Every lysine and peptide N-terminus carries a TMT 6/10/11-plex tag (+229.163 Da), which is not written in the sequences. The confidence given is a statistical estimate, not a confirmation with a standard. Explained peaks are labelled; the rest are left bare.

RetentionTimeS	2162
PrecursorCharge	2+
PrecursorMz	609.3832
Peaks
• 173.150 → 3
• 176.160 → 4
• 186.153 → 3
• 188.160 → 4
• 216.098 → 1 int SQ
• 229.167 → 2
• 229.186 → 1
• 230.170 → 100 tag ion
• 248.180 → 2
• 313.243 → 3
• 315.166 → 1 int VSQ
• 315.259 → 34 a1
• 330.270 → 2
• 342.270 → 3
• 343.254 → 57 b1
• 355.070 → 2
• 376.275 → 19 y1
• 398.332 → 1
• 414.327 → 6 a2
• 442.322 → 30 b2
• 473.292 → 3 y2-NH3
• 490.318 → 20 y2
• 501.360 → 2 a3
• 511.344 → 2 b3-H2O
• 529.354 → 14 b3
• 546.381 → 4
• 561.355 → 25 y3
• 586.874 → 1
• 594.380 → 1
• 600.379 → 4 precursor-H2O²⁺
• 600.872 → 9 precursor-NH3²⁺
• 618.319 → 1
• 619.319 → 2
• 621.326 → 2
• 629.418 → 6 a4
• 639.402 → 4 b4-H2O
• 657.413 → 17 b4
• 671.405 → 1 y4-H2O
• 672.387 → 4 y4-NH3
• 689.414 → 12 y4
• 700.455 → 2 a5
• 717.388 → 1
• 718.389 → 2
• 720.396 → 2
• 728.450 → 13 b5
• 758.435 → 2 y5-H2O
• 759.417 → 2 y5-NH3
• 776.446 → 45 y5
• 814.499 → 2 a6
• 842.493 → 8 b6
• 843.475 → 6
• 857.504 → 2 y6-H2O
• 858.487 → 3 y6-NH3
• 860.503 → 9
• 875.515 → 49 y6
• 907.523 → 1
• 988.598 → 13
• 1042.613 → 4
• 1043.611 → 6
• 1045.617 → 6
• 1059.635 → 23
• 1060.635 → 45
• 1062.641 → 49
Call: IVSQANK
Confidence: 0.99
PTMs: only the fixed ones
Calculated monoisotopic mass: 1216.7545 Da
Error: -2.2 ppm
Bonds covered: 6 of 6
Protein's organism: Drosophila melanogaster

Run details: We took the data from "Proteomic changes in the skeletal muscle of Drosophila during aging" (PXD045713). Species of origin: Drosophila melanogaster. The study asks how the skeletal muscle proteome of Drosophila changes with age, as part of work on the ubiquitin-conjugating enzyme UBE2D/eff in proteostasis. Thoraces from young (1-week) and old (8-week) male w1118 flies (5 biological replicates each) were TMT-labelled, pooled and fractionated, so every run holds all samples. Sample details: run type: fraction series; strain: w1118; material: thorax (skeletal muscle), male; mixed conditions: age 1 week and 8 weeks; fraction: 1. Enzymatic digestion was performed using trypsin. The instrument was Orbitrap Fusion, and the fragmentation method was HCD.